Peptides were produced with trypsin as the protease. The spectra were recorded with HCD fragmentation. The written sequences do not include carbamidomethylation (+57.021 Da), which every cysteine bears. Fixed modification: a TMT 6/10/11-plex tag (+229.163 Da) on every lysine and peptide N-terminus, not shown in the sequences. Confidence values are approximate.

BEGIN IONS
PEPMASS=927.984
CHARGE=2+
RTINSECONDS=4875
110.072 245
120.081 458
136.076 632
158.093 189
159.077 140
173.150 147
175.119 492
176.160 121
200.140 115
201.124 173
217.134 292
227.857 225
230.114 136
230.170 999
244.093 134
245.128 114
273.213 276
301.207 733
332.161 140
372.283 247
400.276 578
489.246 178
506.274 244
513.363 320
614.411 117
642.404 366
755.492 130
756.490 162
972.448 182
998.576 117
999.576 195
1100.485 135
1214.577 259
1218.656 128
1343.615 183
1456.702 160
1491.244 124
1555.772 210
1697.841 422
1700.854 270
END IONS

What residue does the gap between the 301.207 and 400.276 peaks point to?
They sit 99.069 apart, and that matches valine (V) (residue mass 99.068).

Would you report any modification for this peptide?
No, none to report.

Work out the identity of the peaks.
230.170 -> tag ion | 301.207 -> b1 | 136.076 -> immonium Y | 400.276 -> b2 | 175.119 -> y1 | 120.081 -> immonium F | 642.404 -> b4 | 513.363 -> b3 | 273.213 -> a1 | 372.283 -> a2 | 506.274 -> y4 | 158.093 -> y1-NH3 | 489.246 -> y4-NH3 | 332.161 -> PFS internal | 1100.485 -> y9 | 244.093 -> EN internal | 755.492 -> b5 | 1218.656 -> b9 | 614.411 -> a4 | 998.576 -> b7 | 245.128 -> y2-NH3

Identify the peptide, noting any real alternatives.
AVIELENYGMPFSR - secure, 99%